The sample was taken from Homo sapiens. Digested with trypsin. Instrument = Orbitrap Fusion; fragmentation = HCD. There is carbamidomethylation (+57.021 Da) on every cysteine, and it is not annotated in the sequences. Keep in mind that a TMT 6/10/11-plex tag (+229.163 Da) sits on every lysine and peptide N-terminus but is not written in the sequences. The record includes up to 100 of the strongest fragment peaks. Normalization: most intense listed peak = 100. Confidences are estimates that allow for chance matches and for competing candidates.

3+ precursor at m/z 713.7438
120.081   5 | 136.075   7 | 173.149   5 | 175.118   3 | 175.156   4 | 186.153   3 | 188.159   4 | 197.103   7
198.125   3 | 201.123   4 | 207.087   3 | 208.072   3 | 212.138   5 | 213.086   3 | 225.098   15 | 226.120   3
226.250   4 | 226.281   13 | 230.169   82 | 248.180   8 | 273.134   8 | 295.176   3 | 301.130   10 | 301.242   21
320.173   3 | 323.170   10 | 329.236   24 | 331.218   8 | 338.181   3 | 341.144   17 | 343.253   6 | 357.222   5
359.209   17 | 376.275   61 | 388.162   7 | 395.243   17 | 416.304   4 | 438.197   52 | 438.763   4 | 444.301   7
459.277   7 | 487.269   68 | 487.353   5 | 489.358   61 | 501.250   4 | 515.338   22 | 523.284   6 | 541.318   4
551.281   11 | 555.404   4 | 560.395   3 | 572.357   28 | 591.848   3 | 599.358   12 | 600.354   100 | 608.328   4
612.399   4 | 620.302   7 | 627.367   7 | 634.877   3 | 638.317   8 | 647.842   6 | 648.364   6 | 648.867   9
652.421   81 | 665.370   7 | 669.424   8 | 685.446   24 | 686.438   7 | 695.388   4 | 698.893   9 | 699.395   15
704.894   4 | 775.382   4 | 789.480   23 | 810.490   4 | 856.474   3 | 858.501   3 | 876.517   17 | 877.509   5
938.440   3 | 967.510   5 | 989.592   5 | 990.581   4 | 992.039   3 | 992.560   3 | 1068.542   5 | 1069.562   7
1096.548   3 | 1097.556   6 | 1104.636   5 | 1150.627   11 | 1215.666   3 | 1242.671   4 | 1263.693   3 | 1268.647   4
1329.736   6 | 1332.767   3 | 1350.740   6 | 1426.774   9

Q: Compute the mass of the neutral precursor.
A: 2138.210 Da, calculated as (m/z − 1.00728) × 3.

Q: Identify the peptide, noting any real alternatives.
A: EQILPPQDLSHYIK
Estimated probability: 99%

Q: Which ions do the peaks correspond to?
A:
imm. Y: 136.075
int SH-CO: 197.103
int PQ-CO: 198.125
int LS: 201.123
int SH-H2O: 207.087
int SH: 225.098
int PQ: 226.120
cleaved tag: 230.169
int HY-CO: 273.134
int HY: 301.130
int LSH-H2O: 320.173
int PPQ: 323.170
a1: 331.218
int LSH: 338.181
int PQD: 341.144
b1: 359.209
y1: 376.275
int SHY: 388.162
y4++: 395.243
int PPQD: 438.197
y5++: 438.763
a2: 459.277
b2: 487.269
y2: 489.358
int PPQDL: 551.281
a3: 572.357
b3: 600.354
y8-NH3++: 608.328
int PPQDLS: 638.317
y3: 652.421
y9++: 665.370
y10-H2O++: 704.894
y4: 789.480
b5: 810.490
y5-H2O: 858.501
y5: 876.517
y6: 989.592
b8: 1150.627
y8-NH3: 1215.666
y9: 1329.736
b10: 1350.740
y10: 1426.774